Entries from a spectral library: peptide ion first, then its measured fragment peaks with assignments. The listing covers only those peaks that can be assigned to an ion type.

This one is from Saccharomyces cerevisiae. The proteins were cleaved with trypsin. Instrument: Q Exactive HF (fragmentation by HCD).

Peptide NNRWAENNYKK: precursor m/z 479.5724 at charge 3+
102.056 15 (imm E); 129.103 100 (y1-H2O); 129.113 8 (imm R); 130.087 22 (y1-NH3); 136.076 39 (imm Y); 147.113 18 (y1); 159.092 16 (imm W); 229.094 8 (b2)
275.207 12 (y2); 385.196 18 (b3); 438.274 8 (y3); 642.304 9 (b5); 771.358 11 (b6); 885.406 7 (b7)
Confidence in the match: almost certain, 99%